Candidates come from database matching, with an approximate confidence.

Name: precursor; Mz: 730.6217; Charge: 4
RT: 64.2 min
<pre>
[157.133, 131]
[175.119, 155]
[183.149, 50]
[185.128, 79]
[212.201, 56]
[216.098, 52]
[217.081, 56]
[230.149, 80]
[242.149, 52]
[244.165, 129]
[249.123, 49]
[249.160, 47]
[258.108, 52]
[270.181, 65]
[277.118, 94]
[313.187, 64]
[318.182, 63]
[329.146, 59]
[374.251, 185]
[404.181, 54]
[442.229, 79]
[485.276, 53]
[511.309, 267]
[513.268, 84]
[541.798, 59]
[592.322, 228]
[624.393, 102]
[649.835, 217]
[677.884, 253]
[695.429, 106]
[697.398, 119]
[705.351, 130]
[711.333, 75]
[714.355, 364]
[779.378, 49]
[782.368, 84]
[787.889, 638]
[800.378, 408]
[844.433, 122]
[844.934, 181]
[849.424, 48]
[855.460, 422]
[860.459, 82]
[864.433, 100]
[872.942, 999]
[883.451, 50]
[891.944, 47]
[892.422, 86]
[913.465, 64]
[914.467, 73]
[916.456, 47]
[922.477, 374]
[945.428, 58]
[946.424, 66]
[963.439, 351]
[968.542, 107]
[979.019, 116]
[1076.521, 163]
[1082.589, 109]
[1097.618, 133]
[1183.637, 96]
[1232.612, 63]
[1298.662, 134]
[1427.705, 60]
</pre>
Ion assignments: 175.119 = y1+, 374.251 = y3+, 511.309 = y4+, 624.393 = y5+, 695.429 = y6+, 855.460 = y7+, 968.542 = y8+, 1082.589 = y9+, 541.798 = y9++, 1183.637 = y10+, 592.322 = y10++, 1298.662 = y11+, 649.835 = y11++, 1427.705 = y12+, 714.355 = y12++, 787.889 = y13++, 844.433 = y14++, 872.942 = y15++, 922.477 = y16++, 979.019 = y17++, 185.128 = b2+, 313.187 = b3+, 442.229 = b4+, 513.268 = b5+, 800.378 = b8+, 963.439 = b9+, 1076.521 = b10+, 1232.612 = b12+, 705.351 = y12-H2O++, 779.378 = y13-NH3++, 864.433 = y15-NH3++, 913.465 = y16-H2O++, 711.333 = b7-H2O+, 782.368 = b8-H2O+, 945.428 = b9-H2O+, 157.133 = a2+, 216.098 = internal TN, 217.081 = internal SE, 242.149 = internal LQ, 249.123 = internal FE-CO, 258.108 = internal QE, 270.181 = internal LVG, 277.118 = internal FE, 318.182 = internal GLF, 329.146 = internal QEA, 844.934 = y14++ M+1, 946.424 = b9-H2O+ M+1
Proposed peptide: ALQEASEAYLVGLFEDTNLC[Carbamidomethyl]AIHAKR
Estimated probability: 0.99
Alternative assignments: nothing close
PTMs: carbamidomethylation on C20
Calculated mass: 2918.4596 Da
Precursor error: -0.7 ppm
Specificity: one end was not made by the enzyme
Residues whose order the peaks leave open: A1-L2, S6-A8, A24-K25

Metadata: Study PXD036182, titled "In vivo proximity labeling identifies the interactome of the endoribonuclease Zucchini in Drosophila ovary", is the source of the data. Sample organism: Drosophila melanogaster. Experimental condition: material: ovary; extract: streptavidin-enriched biotinylated peptides. The digest was prepared with trypsin. Data were collected with HCD fragmentation on Orbitrap Eclipse.